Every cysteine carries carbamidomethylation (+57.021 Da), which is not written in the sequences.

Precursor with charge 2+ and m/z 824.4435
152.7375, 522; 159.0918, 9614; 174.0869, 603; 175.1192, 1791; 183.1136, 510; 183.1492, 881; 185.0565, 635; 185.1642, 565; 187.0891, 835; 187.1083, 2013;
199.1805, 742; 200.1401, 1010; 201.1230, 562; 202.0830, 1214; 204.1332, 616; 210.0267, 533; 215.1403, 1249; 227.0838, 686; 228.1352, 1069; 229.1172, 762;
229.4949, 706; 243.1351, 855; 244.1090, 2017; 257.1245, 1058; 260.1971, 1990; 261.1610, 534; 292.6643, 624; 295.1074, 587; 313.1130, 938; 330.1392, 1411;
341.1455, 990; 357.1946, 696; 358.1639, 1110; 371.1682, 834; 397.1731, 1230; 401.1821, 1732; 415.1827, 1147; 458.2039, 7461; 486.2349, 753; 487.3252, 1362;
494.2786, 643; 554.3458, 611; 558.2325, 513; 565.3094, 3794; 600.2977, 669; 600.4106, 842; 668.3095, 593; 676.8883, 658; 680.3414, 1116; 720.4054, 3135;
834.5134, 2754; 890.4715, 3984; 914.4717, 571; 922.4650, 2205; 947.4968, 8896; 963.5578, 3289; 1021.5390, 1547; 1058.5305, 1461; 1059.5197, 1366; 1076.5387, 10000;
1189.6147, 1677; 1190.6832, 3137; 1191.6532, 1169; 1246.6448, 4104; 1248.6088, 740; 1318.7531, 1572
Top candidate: SNQQNLESFLNIIK, confident
Modifications: none | Elemental formula: C72H118N20O24 | Precursor mass error: +5.9 ppm | Explained intensity: 25% | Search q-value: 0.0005 | Measured neutral mass: 1646.872 Da | Residues the ladder does not order: S1-N2, N5-L6, S8-F9, N11-I12, I13-K14
Fragment ions: 174.0869: a2, 185.0565: b2-NH3, 202.0830: b2, 260.1971: y2, 313.1130: b3-NH3, 330.1392: b3, 371.1682: int(NQQ), 458.2039: b4, 487.3252: y4, 600.4106: y5, 668.3095: b6-NH3, 834.5134: y7, 963.5578: y8, 1190.6832: y10, 1318.7531: y11
Probably mixed in: DVWGIEGPIDAAFTR/2 at m/z 823.92, with 175.1192: y1, 401.1821: b3, 565.3094: y5, 680.3414: y6, 890.4715: y8, 947.4968: y9, 1076.5387: y10, 1246.6448: y12

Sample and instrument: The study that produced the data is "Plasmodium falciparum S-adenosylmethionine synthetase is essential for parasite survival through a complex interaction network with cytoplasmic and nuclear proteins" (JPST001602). The sample: organism: Plasmodium falciparum; strain: NF54; extract: streptavidin pull-down of biotinylated proteins; method: nanoLC-MS/MS Orbitrap Exploris 480 DDA positive mode. The proteins had been digested by trypsin. The method of fragmentation was HCD.